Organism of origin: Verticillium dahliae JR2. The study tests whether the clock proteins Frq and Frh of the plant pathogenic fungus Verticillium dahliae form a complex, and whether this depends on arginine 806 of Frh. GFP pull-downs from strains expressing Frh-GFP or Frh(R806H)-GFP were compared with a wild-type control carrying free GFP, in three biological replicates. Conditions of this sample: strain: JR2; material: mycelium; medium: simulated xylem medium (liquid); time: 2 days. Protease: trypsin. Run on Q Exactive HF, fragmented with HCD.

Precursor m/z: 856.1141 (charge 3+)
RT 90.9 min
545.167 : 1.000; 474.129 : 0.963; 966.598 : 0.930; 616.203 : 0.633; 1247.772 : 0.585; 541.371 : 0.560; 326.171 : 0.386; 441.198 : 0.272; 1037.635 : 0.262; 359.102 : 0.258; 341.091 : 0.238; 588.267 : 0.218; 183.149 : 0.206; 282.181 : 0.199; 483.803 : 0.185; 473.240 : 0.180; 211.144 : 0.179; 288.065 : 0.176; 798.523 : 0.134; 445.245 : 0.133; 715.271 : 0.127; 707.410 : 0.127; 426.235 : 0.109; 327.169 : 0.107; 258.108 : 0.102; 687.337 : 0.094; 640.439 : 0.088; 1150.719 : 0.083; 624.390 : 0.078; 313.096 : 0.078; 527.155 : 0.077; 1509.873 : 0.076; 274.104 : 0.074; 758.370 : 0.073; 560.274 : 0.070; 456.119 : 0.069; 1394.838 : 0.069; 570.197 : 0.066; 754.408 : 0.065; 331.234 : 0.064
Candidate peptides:
#1 C[Carbamidomethyl]GSADAAVDPIDFPIAPASAVPIALK: very likely
Elemental formula: C115H184N28O36S
Monoisotopic mass: 2565.3149 Da
Mass error: +2.2 ppm
Share of listed intensity explained: 47%
Bond coverage: 9 of 25
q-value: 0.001
Measured neutral mass: 2565.320 Da
Peptide ends: one end was not made by the enzyme
Order not fixed by the main ion series: C1-I11, P17-A20, P22-I23, A24-K26
Assigned peaks:
258.11  ADA internal
274.10  SAD internal
282.18  PIA internal
326.17  DPI internal
327.17  APAS internal
331.23  y3+
426.24  PASAV internal
441.20  DPID internal
473.24  PIDF internal
483.80  y10++
541.37  y5+
624.39  y13++
640.44  y6+
966.60  y10+
1037.64  y11+
1150.72  y12+
1247.77  y13+
1394.84  y14+
1509.87  y15+